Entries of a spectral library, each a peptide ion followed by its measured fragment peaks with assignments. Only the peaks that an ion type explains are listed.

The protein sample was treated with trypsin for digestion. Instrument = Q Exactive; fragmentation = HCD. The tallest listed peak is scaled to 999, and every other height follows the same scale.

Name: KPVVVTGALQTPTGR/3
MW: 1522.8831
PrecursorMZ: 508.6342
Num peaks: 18
175.118 442 y1
207.112 98 y4-NH3++
215.623 219 y4++
232.139 126 y2
242.148 116 GAL internal
321.170 163 y6-H2O++
332.211 109 b7-H2O++
333.185 124 y3
424.291 115 b4
430.239 999 y4
523.357 89 b5
531.286 819 y5
641.332 292 y6-H2O
642.322 293 y6-NH3
659.343 415 y6
681.430 310 b7
752.463 974 b8
865.547 266 b9
Conf.: 0.99

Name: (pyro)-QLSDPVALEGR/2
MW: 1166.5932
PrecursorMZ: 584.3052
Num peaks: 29
84.045 108 a1
86.097 999 immonium L/I
101.071 179 immonium Q
102.055 103 immonium E
157.133 116 AL-CO internal
173.128 338 LS-CO internal
175.118 310 y1
183.112 72 LS-H2O internal
185.128 57 AL internal
197.128 268 a2
201.122 225 LS internal
203.065 82 SD internal
225.122 164 b2
232.139 207 y2
268.165 98 PVA internal
312.154 82 b3
361.181 248 y3
371.216 337 y7++
409.169 75 b4-H2O
420.219 66 y8-NH3++
427.181 122 b4
474.266 261 y4
524.232 158 b5
545.302 658 y5
595.306 62 a6
606.280 69 b6-NH3
623.302 97 b6
644.375 102 y6
741.423 516 y7
Conf.: 0.99

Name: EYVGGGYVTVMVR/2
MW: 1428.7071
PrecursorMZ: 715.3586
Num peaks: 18
102.055 159 a1
136.075 499 immonium Y
175.118 594 y1
214.118 174 VGG internal
265.117 697 a2
274.185 143 y2
275.101 151 b2-H2O
293.112 600 b2
374.170 138 b3-H2O
405.223 142 y3
545.233 160 b6-H2O
605.344 308 y5
704.410 311 y6
867.474 149 y7
924.497 156 y8
981.509 249 y9
1038.535 999 y10
1137.602 269 y11
Conf.: 0.99

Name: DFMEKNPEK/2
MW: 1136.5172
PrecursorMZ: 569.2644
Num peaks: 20
84.045 120 immonium E-H2O
84.081 379 immonium K-NH3
102.055 74 immonium E
104.053 175 immonium M
120.081 348 immonium F
129.102 603 y1-H2O
130.086 210 y1-NH3
147.112 387 y1
235.107 999 a2
263.101 476 b2
373.207 266 y3
394.140 75 b3
438.216 306 y7++
487.250 157 y4
511.750 305 y8++
560.751 174 parent-NH3++
615.346 153 y5
744.387 332 y6
765.318 103 b6
875.425 387 y7
Conf.: 0.99